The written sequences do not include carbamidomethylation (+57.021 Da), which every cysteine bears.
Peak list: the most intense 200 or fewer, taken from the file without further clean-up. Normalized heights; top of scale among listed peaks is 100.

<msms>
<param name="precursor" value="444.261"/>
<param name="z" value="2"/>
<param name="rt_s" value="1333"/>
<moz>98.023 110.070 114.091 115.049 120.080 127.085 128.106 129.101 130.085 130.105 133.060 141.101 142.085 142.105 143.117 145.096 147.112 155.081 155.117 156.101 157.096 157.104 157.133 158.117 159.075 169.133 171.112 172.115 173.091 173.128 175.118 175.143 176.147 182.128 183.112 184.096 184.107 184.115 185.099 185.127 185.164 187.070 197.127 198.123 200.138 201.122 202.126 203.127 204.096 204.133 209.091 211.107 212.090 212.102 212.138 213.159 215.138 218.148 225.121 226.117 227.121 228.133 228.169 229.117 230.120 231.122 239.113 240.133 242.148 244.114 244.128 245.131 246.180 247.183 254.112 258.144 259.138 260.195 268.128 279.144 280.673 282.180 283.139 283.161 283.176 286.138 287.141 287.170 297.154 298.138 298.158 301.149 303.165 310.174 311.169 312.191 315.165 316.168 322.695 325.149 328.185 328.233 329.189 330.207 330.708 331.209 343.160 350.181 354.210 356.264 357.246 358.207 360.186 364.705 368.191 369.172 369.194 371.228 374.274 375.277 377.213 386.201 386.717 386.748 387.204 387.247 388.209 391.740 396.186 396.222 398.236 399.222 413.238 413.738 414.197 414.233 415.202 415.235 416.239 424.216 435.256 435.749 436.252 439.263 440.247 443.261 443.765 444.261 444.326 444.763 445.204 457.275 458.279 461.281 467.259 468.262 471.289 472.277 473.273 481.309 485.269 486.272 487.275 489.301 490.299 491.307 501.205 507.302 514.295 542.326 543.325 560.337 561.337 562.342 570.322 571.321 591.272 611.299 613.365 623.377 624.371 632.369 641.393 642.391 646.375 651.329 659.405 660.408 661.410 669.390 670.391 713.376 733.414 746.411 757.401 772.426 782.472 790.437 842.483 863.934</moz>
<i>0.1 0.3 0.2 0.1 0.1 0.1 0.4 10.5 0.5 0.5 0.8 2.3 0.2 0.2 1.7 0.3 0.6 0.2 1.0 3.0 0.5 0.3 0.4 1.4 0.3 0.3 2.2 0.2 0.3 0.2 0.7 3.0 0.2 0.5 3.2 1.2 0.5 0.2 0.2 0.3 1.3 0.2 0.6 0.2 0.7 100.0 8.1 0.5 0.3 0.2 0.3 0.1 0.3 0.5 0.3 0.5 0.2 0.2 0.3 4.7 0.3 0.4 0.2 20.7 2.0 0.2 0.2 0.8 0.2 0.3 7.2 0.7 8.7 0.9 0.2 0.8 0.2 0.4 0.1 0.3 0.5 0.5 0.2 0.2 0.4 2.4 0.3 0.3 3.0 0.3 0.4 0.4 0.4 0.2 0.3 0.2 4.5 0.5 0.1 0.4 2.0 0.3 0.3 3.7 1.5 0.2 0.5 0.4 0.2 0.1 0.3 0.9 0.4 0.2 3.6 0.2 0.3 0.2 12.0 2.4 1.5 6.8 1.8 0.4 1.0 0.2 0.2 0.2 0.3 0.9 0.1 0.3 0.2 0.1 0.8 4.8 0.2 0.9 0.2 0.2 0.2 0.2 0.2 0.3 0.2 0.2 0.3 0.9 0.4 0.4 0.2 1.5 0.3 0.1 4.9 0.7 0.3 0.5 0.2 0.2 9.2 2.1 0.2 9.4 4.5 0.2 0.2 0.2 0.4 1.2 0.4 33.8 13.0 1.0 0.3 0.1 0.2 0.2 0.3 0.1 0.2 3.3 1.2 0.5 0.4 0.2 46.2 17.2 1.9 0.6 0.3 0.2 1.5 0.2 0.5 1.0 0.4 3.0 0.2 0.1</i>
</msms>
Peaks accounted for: no ion series assigned
Rank 1: unassigned

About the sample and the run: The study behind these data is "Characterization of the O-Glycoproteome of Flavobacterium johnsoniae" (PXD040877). Taxonomy: Flavobacterium johnsoniae UW101. Experimental condition: strain: UW101; material: soluble fraction; extract: SDS-PAGE gel bands, trypsin digest. Proteins were proteolysed with trypsin. Instrument | Orbitrap Fusion Lumos.